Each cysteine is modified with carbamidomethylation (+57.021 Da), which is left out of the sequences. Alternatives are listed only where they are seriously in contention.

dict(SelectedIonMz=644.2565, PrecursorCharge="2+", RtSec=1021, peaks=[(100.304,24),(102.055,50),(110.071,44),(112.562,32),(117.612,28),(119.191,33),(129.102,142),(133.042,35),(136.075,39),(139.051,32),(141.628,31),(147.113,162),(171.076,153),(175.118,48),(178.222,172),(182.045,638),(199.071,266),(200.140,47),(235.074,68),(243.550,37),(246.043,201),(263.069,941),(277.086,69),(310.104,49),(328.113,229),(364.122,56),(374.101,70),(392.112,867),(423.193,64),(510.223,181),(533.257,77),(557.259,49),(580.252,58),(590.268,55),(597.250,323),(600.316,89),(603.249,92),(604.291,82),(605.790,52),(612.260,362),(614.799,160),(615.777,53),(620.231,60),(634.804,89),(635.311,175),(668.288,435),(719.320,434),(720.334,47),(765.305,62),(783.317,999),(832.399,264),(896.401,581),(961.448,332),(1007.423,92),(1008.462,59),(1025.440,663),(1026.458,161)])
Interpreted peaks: 147.113 y1 +K, 423.193 y3 +M[+15.9949]E, 510.223 y4 +S, 597.250 y5 +S, 668.288 y6 +A, 783.317 y7 +D, 896.401 y8 +L, 1025.440 y9 +E, 263.069 b2 +DM[+15.9949], 392.112 b3 +E, 620.231 b5 +LD, 129.102 y1-H2O, 533.257 y5-CH4SO, 604.291 y6-CH4SO, 719.320 y7-CH4SO, 765.305 y7-H2O, 832.399 y8-CH4SO, 961.448 y9-CH4SO, 1007.423 y9-H2O, 199.071 b2-CH4SO, 328.113 b3-CH4SO, 374.101 b3-H2O, 235.074 a2, 364.122 a3, 612.260 precursor-CH4SO 2+, 277.086 M[+15.9949]E internal, 102.055 E immonium, 720.334 y7-CH4SO isotope, 1026.458 y9 isotope
Assignment: DM[+15.9949]ELDASSM[+15.9949]EK (99%)
Chemical formula: C49H82N12O24S2 | Monoisotopic mass: 1286.5006 Da | Bond coverage: 8 of 10 | Order not fixed by the main ion series: D1-M2, M9-E10

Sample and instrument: Recorded for this sample: run type: standard; material: synthetic tryptic peptide pool. The mass spectrometer used was Orbitrap Fusion ETD, with HCD as the fragmentation method. These are synthetic peptides, not a digest.